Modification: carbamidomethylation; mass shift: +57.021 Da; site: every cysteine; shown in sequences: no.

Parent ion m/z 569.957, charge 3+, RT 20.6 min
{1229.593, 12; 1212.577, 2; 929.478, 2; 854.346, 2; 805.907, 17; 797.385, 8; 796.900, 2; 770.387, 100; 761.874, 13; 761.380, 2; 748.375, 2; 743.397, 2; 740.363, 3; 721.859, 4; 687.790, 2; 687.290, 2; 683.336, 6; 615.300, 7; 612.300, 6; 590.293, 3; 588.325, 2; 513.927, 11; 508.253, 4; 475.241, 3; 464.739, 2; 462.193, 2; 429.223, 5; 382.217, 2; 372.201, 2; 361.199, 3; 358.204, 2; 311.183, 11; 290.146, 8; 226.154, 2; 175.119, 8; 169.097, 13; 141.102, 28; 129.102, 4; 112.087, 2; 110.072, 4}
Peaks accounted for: 175.12 (y(1) +R) | 361.20 (y(2) +W) | 475.24 (y(3) +N) | 612.30 (y(4) +H) | 683.34 (y(5) +A) | 797.39 (y(6) +N) | 1229.59 (y(10)) | 615.30 (y(10)^2) | 721.86 (y(12)^2 +GR) | 770.39 (y(13)^2 +P) | 513.93 (y(13)^3) | 805.91 (y(14)^2 +A) | 169.10 (b(2) +PA) | 1212.58 (y(10)-17) | 761.38 (y(13)-18^2) | 761.87 (y(13)-17^2) | 796.90 (y(14)-18^2) | 141.10 (a(2)) | 311.18 (internal PGR) | 382.22 (internal APGR) | 110.07 (immonium H) | 112.09 (immonium R-17)
Proposed sequence: PAPGRPPTHNAHNWR (prob. 99%)
Modified residues: none; Molecular formula: C75H110N28O19; Calculated mass: 1706.8502 Da; Protein's organism: Homo sapiens; Precursor neutral mass: 1706.849 Da; Order not shown by the fragments: G4-R5, P6-H9

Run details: The sample material stems from Homo sapiens. Protease used: trypsin. Ion dissociation was performed by HCD.